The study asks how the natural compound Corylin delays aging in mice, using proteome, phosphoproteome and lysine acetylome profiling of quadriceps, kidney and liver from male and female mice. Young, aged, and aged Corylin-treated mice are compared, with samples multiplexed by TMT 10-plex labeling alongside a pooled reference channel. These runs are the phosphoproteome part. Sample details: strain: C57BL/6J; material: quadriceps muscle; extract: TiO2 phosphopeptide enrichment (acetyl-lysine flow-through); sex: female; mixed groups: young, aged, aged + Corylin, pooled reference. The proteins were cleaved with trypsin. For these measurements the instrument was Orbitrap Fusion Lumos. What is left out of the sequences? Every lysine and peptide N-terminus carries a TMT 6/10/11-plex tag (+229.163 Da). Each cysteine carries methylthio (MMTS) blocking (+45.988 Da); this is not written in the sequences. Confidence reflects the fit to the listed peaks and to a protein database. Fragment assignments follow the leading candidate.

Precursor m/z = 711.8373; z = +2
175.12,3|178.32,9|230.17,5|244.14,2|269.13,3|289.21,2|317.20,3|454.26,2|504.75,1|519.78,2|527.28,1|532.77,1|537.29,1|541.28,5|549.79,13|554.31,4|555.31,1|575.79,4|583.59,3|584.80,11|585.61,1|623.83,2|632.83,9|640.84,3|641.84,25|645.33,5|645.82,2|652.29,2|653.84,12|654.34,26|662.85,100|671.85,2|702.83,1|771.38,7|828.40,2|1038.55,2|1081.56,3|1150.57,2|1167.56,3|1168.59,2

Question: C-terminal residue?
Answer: R (arginine).

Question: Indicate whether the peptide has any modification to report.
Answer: Yes. On the peptide: phosphorylation on S9.

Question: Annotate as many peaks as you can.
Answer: y1+ (175.12) | cleaved tag (230.17) | y2-H3PO4+ (244.14) | a1+ (289.21) | b1+ (317.20) | b2+ (454.26) | y9-H3PO4++ (504.75) | b8-NH3++ (532.77) | b8++ (541.28) | y5-H3PO4+ (554.31) | b3+ (555.31) | b9-H3PO4++ (575.79) | y5+ (652.29) | parent-H3PO4++ (662.85) | parent-H2O++ (702.83) | b5+ (771.38) | b6+ (828.40) | b8+ (1081.56) | b9-H3PO4+ (1150.57)

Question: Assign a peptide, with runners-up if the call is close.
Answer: {"SHTSEGPRS[+79.9663]R": "99%"}

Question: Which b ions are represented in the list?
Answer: b1, b2, b3, b5, b6 and b8.

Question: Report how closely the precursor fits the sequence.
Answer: From the calculated m/z, 711.8380, an error of -1.1 ppm follows.

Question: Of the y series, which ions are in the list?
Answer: y1 and y5.